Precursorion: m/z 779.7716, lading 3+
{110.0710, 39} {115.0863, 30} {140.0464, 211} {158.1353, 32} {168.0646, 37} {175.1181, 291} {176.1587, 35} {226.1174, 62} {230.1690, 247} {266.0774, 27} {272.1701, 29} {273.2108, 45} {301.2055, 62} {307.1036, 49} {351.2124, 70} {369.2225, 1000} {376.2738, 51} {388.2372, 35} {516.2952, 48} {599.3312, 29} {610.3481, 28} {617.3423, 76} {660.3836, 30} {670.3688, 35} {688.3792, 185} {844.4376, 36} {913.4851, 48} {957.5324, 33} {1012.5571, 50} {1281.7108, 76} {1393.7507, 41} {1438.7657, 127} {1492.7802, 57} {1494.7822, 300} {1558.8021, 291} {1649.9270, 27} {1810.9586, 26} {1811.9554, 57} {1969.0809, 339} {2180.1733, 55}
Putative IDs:
- (tmt)-ASQTAPQVLFSHK(tmt)DPPR (confidence 99%)
Calculated monoisotopic mass: 2336.3007 Da; Share of listed intensity explained: 64%; Bonds covered: 10 of 16; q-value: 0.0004; Protein match: Arp2/3 complex 34 kDa subunit (NEMVEDRAFT_v1g241492, A7RY65); Measured neutral mass: 2336.293 Da; Order not fixed by the main ion series: P6-Q7, L9-D14
Fragment assignments: imm. H 110.0710, y1 175.1181, PQ internal 226.1174, tag ion 230.1690, y2 272.1701, a1 273.2108, b1 301.2055, y3-18 351.2124, y3 369.2225, b2 388.2372, b3 516.2952, b4-18 599.3312, HK(tmt)D internal 610.3481, b4 617.3423, a5 660.3836, b5-18 670.3688, b5 688.3792, b7 913.4851, b8 1012.5571, y12 1649.9270, b14 1969.0809

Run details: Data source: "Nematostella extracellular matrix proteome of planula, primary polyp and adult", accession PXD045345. Sample source (organism): Nematostella vectensis. Recorded for this sample: material: decellularized mesoglea (extracellular matrix). The digestion used trypsin. The peptides were measured on Q Exactive.